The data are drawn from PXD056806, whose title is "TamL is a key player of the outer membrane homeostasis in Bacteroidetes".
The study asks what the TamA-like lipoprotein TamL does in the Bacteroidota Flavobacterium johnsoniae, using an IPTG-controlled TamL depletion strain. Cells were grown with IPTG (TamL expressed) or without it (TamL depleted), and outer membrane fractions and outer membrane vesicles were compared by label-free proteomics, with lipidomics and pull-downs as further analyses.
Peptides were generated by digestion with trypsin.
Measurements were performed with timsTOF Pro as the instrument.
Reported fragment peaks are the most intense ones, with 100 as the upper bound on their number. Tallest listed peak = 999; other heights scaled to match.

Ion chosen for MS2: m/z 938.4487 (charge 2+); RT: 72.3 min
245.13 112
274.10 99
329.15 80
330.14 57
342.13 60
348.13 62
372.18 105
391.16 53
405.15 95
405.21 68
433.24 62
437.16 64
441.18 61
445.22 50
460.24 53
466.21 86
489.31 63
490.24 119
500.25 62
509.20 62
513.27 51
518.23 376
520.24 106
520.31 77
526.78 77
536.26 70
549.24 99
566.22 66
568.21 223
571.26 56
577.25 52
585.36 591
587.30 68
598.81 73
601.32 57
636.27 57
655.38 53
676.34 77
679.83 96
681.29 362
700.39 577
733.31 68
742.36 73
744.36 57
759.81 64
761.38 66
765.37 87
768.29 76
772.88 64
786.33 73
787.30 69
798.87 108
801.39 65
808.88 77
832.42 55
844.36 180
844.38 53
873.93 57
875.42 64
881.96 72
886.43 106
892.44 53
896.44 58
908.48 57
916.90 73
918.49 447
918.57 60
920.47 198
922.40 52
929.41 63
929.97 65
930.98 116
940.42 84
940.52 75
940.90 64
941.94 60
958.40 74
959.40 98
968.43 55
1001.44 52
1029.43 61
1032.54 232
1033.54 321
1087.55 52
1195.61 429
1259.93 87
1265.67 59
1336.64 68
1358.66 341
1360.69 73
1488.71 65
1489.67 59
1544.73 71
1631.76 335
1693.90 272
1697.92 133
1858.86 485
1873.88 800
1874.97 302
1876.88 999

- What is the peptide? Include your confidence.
  MISGEYYNAFDPELVK - 99%

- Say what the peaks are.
  b(2) at 245.13 | internal-DPE at 342.13 | internal-YYN at 441.18 | a(5) at 490.24 | b(5) at 518.23 | y(5) at 585.36 | y(11) 2+ at 679.83 | b(6) at 681.29 | y(6) at 700.39 | y(12) 2+ at 744.36 | y(13) 2+ at 772.88 | b(7) at 844.36 | y(8) at 918.49 | b(8) at 958.40 | a(9) at 1001.44 | b(9) at 1029.43 | y(9) at 1032.54 | y(10) at 1195.61 | y(11) at 1358.66 | y(13) at 1544.73 | y(14) at 1631.76

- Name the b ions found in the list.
  b2, b5, b6, b7, b8 and b9.